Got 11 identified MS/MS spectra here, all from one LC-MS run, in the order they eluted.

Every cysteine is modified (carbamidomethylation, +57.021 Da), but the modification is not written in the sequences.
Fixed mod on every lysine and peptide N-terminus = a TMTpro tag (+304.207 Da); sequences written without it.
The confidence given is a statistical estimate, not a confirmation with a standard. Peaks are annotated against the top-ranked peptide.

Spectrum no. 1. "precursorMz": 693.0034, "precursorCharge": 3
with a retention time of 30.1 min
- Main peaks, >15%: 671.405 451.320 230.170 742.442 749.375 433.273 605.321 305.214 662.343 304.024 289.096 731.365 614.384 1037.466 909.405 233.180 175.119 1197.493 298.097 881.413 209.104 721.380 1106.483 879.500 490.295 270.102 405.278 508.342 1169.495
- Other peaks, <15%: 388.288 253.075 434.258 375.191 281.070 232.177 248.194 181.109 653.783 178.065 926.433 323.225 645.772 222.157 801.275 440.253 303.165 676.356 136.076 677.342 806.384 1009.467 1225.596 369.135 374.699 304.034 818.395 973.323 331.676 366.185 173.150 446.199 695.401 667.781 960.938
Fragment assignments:
- 451.32: y1 +K
- 614.38: y2 +Y
- 671.41: y3 +G
- 742.44: y4 +A
- 879.50: y5 +H
- 440.25: y5²⁺
- 433.27: b1 +Q
- 490.30: b2 +G
- 605.32: b3 +D
- 662.34: b4 +G
- 749.38: b5 +S
- 909.41: b6 +C
- 1037.47: b7 +Q
- 1197.49: b8 +C
- 667.78: b9²⁺ +H
- 731.37: b5-H2O
- 405.28: a1
- 721.38: a5
- 881.41: a6
- 1009.47: a7
- 1169.50: a8
- 181.11: int. HA-CO
- 209.10: int. HA
- 270.10: int. CH-CO
- 289.10: int. CQ
- 298.10: int. CH
- 369.14: int. CHA
- 136.08: Y immonium
- 305.21: intact tag
Peptide call: QGDGSCQCHAGYK isolated at M+1, 0.99
Cleavages seen: 12 of 12 | Order not fixed by the main ion series: none

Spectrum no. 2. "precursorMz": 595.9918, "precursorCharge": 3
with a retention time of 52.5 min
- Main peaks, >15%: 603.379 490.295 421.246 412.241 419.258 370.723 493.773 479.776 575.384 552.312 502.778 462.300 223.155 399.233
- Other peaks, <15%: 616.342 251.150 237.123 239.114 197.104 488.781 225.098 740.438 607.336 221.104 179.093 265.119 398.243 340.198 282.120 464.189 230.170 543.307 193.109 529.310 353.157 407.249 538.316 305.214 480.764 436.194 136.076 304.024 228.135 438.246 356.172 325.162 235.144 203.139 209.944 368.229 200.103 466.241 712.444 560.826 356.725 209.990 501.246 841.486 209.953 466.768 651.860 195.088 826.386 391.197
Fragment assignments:
- 203.14: y2 +IA
- 340.20: y3 +H
- 419.26: b1 +N
- 490.30: b2 +A
- 603.38: b3 +I
- 740.44: b4 +H
- 370.72: b4²⁺
- 841.49: b5 +T
- 421.25: b5²⁺
- 502.78: b6²⁺ +Y
- 552.31: b7²⁺ +V
- 616.34: b8²⁺ +Q
- 651.86: b9²⁺ +A
- 466.24: y5-H2O
- 412.24: b5-H2O²⁺
- 493.77: b6-H2O²⁺
- 543.31: b7-H2O²⁺
- 607.34: b8-H2O²⁺
- 462.30: a2
- 575.38: a3
- 712.44: a4
- 197.10: int. SH-CO
- 200.10: int. QA
- 221.10: int. HT-H2O
- 223.16: int. IH-CO
- 225.10: int. SH
- 228.14: int. VQ
- 237.12: int. TY-CO
- 239.11: int. HT
- 251.15: int. IH
- 265.12: int. TY
- 282.12: int. GSH
- 353.16: int. AGSH
- 391.20: int. YVQ
- 501.25: int. HTYV
- 136.08: Y immonium
- 305.21: intact tag
Peptide call: NAIHTYVQAGSHIA, 0.99
Cleavages seen: 11 of 13 | Order not fixed by the main ion series: G10-S11, I13-A14

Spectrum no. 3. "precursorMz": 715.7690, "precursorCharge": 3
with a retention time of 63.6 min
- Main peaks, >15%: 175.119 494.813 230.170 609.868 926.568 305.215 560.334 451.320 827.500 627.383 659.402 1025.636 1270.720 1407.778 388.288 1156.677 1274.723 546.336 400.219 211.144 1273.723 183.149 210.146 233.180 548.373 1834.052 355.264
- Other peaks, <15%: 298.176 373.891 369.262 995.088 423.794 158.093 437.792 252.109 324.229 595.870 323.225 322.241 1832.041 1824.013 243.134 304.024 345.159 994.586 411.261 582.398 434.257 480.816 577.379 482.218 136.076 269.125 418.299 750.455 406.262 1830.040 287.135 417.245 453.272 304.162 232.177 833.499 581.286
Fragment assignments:
- 175.12: y1 +R
- 304.16: y2 +E
- 417.25: y3 +L
- 627.38: y5 +PI
- 827.50: y7 +IS
- 926.57: y8 +V
- 1025.64: y9 +V
- 1156.68: y10 +M
- 1270.72: y11 +N
- 1407.78: y12 +H
- 369.26: b1²⁺ +K
- 437.79: b2²⁺ +H
- 494.81: b3²⁺ +N
- 560.33: b4²⁺ +M
- 609.87: b5²⁺ +V
- 659.40: b6²⁺ +V
- 158.09: y1-NH3
- 287.14: y2-NH3
- 400.22: y3-NH3
- 750.46: b8-H2O²⁺
- 183.15: int. PI-CO
- 211.14: int. PI
- 243.13: int. LE
- 252.11: int. HN
- 298.18: int. ISP
- 324.23: int. PIL
- 345.16: int. NMV
- 411.26: int. ISPI
- 453.27: int. PILE
- 482.22: int. HNMV
- 305.22: intact tag
Peptide call: KHNMVVISPILER isolated at M+1, 0.99
Cleavages seen: 10 of 12 | Order not fixed by the main ion series: I7-S8, P9-I10

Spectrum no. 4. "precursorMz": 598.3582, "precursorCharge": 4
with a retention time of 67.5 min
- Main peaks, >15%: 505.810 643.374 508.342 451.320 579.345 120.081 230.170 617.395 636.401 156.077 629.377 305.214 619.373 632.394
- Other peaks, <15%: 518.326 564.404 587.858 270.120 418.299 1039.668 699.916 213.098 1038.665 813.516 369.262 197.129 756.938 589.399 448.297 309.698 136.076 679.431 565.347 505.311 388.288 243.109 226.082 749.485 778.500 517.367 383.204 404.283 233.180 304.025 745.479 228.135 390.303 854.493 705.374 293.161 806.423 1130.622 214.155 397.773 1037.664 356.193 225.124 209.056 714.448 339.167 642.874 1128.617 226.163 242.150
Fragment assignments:
- 451.32: y1 +K
- 226.16: y1²⁺
- 508.34: y2 +G
- 636.40: y3 +Q
- 749.49: y4 +L
- 369.26: b1²⁺ +K
- 397.77: b2²⁺ +G
- 448.30: b3²⁺ +T
- 505.81: b4²⁺ +D
- 579.35: b5²⁺ +F
- 643.37: b6²⁺ +Q
- 699.92: b7²⁺ +L
- 756.94: b8²⁺ +N
- 619.37: y3-NH3
- 214.16: int. QL-CO
- 228.14: int. LN
- 242.15: int. QL
- 243.11: int. NQ
- 356.19: int. QLN
- 120.08: F immonium
- 305.21: intact tag
Peptide call: KGTDFQLNQLQGK isolated at M+1, 0.99
Cleavages seen: 12 of 12 | Order not fixed by the main ion series: none

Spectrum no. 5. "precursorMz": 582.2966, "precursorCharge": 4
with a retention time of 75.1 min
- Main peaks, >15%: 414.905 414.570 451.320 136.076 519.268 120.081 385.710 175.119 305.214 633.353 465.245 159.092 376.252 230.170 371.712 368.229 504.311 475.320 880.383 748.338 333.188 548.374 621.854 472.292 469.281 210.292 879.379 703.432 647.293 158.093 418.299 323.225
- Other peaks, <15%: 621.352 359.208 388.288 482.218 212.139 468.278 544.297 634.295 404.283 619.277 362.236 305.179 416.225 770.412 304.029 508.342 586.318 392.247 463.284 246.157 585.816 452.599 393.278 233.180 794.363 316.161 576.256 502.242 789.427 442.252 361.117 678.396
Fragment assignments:
- 175.12: y1 +R
- 246.16: y2 +A
- 333.19: y3 +S
- 519.27: y4 +W
- 634.30: y5 +D
- 748.34: y6 +N
- 879.38: y7 +M
- 376.25: b1 +A
- 504.31: b2 +Q
- 633.35: b3 +E
- 770.41: b4 +H
- 385.71: b4²⁺
- 442.25: b5²⁺ +I
- 544.30: b7²⁺ +FG
- 158.09: y1-NH3
- 316.16: y3-NH3
- 502.24: y4-NH3
- 361.12: int. MND
- 120.08: F immonium
- 159.09: W immonium
- 305.21: intact tag
- 880.38: y7 isotope
Peptide call: AQEHIFGM(ox)VLMNDWSAR isolated at M+1, 0.85; else AQEHIFGMVLM(ox)NDWSAR isolated at M+1, 0.05
Cleavages seen: 13 of 16 | Order not fixed by the main ion series: F6-G7, M8-L10

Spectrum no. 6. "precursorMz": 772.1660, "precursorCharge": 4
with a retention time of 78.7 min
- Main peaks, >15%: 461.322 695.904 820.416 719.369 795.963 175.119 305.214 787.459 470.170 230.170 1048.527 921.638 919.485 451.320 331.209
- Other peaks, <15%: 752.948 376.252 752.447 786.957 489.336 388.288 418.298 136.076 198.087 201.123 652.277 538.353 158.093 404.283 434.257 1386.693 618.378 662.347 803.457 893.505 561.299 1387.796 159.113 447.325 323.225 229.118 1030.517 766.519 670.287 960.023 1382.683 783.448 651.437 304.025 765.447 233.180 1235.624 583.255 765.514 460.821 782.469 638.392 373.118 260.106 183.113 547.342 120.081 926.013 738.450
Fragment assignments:
- 175.12: y1 +R
- 331.21: y3 +GV
- 561.30: y5 +TE
- 662.35: y6 +T
- 719.37: y7 +G
- 820.42: y8 +T
- 919.49: y9 +V
- 1048.53: y10 +E
- 376.25: b1 +A
- 489.34: b2 +L
- 921.64: b3 +K
- 461.32: b3²⁺
- 638.39: b6²⁺ +PPC
- 695.90: b7²⁺ +D
- 752.45: b8²⁺ +L
- 795.96: b9²⁺ +S
- 158.09: y1-NH3
- 1030.52: y10-H2O
- 786.96: b9-H2O²⁺
- 960.02: b12-H2O²⁺
- 183.11: int. LS-H2O
- 201.12: int. LS
- 229.12: int. DL
- 260.11: int. MQ
- 373.12: int. PCD
- 470.17: int. PPCD
- 583.26: int. PPCDL
- 670.29: int. PPCDLS
- 305.21: intact tag
- 752.95: b8²⁺ isotope
- 787.46: b9-H2O²⁺ isotope
Peptide call: ALKPPCDLSMQSVEVTGTTEGVR isolated at M+2, 0.98
Cleavages seen: 15 of 22 | Order not fixed by the main ion series: P4-C6, M10-V13, T19-E20, G21-V22

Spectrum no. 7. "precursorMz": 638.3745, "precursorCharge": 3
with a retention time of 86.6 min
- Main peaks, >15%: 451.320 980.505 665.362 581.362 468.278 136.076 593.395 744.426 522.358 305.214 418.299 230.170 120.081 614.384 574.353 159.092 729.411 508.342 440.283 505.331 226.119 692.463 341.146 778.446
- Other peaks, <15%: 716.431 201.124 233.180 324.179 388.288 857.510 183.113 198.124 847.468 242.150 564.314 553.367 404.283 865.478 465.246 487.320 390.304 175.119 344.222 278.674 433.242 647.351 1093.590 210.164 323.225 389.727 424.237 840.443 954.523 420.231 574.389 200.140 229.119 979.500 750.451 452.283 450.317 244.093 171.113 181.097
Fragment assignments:
- 451.32: y1 +K
- 522.36: y2 +A
- 593.40: y3 +A
- 692.46: y4 +V
- 418.30: b1 +L
- 505.33: b2 +S
- 665.36: b3 +C
- 778.45: b4 +L
- 865.48: b5 +S
- 980.51: b6 +D
- 1093.59: b7 +L
- 487.32: b2-H2O
- 647.35: b3-H2O
- 847.47: b5-H2O
- 390.30: a1
- 750.45: a4
- 242.15: int. VAA
- 305.21: intact tag
Peptide call: LSCLSDLQVAAK, 0.99
Cleavages seen: 11 of 11 | Order not fixed by the main ion series: none

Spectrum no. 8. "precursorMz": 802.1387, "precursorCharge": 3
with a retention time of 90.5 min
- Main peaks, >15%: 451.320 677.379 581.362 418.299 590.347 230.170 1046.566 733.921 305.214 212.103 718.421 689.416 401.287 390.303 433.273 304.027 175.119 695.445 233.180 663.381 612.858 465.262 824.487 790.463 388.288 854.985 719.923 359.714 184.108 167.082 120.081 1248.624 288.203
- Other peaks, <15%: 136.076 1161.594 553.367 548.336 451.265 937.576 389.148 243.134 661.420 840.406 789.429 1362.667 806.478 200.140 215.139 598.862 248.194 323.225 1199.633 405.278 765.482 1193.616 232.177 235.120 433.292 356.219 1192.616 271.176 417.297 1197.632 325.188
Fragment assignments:
- 451.32: y1 +K
- 695.45: y3 +IM
- 824.49: y4 +E
- 937.58: y5 +L
- 590.35: y7²⁺ +EL
- 433.27: b1 +Q
- 433.29: b2²⁺ +K
- 548.34: b4²⁺ +TE
- 612.86: b5²⁺ +E
- 677.38: b6²⁺ +E
- 733.92: b7²⁺ +L
- 790.46: b8²⁺ +L
- 854.99: b9²⁺ +E
- 806.48: y4-H2O
- 405.28: a1
- 356.22: int. ELL
- 305.21: intact tag
Peptide call: QKTEEELLEIMK isolated at M+1, 0.99
Cleavages seen: 9 of 11 | Order not fixed by the main ion series: T3-E4, I10-M11

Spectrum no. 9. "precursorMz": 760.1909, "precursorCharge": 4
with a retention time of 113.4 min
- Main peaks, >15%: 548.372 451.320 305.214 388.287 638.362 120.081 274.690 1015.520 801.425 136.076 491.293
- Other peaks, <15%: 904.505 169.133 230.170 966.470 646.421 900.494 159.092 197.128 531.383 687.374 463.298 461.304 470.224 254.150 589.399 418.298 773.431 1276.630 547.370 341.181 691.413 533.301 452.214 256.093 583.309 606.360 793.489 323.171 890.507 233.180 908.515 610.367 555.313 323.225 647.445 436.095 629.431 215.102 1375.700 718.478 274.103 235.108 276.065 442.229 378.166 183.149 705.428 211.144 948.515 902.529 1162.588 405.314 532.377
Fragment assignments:
- 451.32: y1 +K
- 548.37: y2 +P
- 274.69: y2²⁺
- 647.45: y3 +V
- 491.29: b1 +W
- 638.36: b2 +F
- 801.43: b3 +Y
- 900.49: b4 +V
- 1015.52: b5 +D
- 1162.59: b6 +F
- 1276.63: b8 +GG
- 1375.70: b9 +V
- 904.51: b10²⁺ +K
- 629.43: y3-H2O
- 463.30: a1
- 610.37: a2
- 773.43: a3
- 169.13: int. PV-CO
- 197.13: int. PV
- 215.10: int. VD
- 254.15: int. PVG
- 256.09: int. GSE-H2O
- 274.10: int. GSE
- 341.18: int. PVGS
- 378.17: int. YVD
- 470.22: int. PVGSE
- 532.38: int. VK
- 583.31: int. PVGSEL
- 589.40: int. GVK
- 646.42: int. GGVK
- 120.08: F immonium
- 136.08: Y immonium
- 159.09: W immonium
- 305.21: intact tag
Peptide call: WFYVDFGGVKPVGSELVPK isolated at M+1, 0.99
Cleavages seen: 12 of 18 | Order not fixed by the main ion series: P11-L16

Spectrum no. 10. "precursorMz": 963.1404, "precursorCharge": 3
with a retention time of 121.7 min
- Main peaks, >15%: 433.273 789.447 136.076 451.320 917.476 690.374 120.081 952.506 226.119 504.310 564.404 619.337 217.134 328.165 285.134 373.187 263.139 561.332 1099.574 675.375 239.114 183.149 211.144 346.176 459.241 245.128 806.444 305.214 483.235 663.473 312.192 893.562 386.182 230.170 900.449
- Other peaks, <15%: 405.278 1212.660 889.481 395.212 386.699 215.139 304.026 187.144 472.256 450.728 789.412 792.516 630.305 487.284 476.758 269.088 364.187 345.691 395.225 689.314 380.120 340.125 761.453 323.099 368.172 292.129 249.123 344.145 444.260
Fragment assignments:
- 263.14: y2 +PF
- 364.19: y3 +T
- 433.27: b1 +Q
- 504.31: b2 +A
- 561.33: b3 +G
- 675.38: b4 +N
- 789.41: b5 +N
- 917.48: b6 +Q
- 245.13: y2-H2O
- 346.18: y3-H2O
- 483.24: y4-H2O
- 630.31: y5-H2O
- 487.28: b2-NH3
- 900.45: b6-NH3
- 405.28: a1
- 889.48: a6
- 344.15: int. LDD
- 368.17: int. FHT-H2O
- 373.19: int. QPF
- 386.18: int. FHT
- 689.31: int. PFTLDD
- 120.08: F immonium
- 136.08: Y immonium
- 305.21: intact tag
Peptide call: QAGNNQPFTLDDVQYMIFHTPF, 0.90
Cleavages seen: 8 of 21 | Order not fixed by the main ion series: P7-H19, P21-F22

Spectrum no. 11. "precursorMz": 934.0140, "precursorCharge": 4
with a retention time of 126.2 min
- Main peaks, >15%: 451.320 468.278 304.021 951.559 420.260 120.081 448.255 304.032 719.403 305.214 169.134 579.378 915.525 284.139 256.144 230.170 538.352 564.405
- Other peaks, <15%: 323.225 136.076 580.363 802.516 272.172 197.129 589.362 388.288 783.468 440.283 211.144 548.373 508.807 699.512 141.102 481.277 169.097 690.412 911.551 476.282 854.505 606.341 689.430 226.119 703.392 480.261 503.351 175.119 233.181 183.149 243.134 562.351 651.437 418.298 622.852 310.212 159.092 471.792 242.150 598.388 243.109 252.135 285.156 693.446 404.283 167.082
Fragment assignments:
- 451.32: y1 +K
- 579.38: y2 +Q
- 783.47: y4 +GF
- 854.51: y5 +A
- 951.56: y6 +P
- 476.28: y6²⁺
- 468.28: b1 +Y
- 719.40: b4 +PPG
- 915.53: b6 +PV
- 562.35: y2-NH3
- 440.28: a1
- 226.12: int. PAG
- 252.14: int. PPG
- 285.16: int. LGN
- 310.21: int. PVL
- 448.26: int. PPGPV
- 480.26: int. PVPW
- 481.28: int. PVLGN
- 120.08: F immonium
- 136.08: Y immonium
- 159.09: W immonium
- 305.21: intact tag
Peptide call: YPPGPVPWPVLGNLLQIDFQNMPAGFQK isolated at M+1, 0.90
Cleavages seen: 8 of 27 | Order not fixed by the main ion series: P2-G4, P5-V6, P7-M22, G25-F26

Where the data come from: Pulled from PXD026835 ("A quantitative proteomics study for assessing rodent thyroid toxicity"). Taxon: Rattus norvegicus. Sample details: strain: Wistar (RjHan:WI), male; material: liver; fraction: 1. The proteins had been digested by trypsin. Spectra from Q Exactive HF, fragmentation method HCD.